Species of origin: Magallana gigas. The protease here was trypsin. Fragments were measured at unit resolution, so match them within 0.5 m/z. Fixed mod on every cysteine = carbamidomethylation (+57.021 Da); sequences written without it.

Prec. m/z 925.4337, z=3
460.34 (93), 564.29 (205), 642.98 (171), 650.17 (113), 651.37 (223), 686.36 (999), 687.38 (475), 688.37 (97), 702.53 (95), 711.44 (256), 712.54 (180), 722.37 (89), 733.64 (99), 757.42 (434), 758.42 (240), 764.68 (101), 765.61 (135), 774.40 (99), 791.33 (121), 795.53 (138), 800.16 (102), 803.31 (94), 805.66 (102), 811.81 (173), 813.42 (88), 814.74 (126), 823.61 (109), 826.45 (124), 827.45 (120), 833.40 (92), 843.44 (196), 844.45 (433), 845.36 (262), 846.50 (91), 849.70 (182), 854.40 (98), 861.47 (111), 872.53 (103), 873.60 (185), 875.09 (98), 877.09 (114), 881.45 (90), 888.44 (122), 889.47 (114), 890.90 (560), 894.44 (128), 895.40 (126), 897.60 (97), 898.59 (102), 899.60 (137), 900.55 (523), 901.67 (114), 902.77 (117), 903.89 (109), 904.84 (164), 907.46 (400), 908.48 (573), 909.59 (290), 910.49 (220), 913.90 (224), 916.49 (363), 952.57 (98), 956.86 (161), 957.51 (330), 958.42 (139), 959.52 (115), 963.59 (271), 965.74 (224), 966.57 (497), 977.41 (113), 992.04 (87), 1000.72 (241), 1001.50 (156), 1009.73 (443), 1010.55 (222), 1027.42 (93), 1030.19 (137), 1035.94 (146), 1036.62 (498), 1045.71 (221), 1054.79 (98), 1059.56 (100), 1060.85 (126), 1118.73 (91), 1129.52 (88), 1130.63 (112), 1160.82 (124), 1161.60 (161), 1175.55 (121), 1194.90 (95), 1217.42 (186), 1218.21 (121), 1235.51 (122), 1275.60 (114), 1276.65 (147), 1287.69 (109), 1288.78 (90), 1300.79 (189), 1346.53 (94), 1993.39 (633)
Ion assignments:
- 686.36: y6
- 966.57: y19++
- 687.38: y6 iso1
- 1009.73: b20++
- 757.42: y7
- 844.45: y8
- 957.51: y9
- 845.36: y8 iso1
- 1000.72: b20-H2O++
- 758.42: y7 iso1
- 843.44: b8
- 1300.79: b26++
- 1217.42: b12
- 826.45: y8-H2O or b8-NH3
- 823.61: b16++
- 1059.56: b10
- 1346.53: b13
- 460.34: y4
- 1129.52: y11
Proposed peptide: QSPSNDTLDTTGESLVDGLSAPEDGLR
Confidence: 99%
Other possibilities: none in contention
Molecular formula: C113H184N32O49
Theoretical neutral mass: 2773.2890 Da
Error: -3.5 ppm
Matched intensity: 29%
Bonds covered: 11 of 26
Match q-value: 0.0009
Order not shown by the fragments: Q1-L8, D9-T10, T11-G12, S14-V16, D17-G18, P22-E23, D24-L26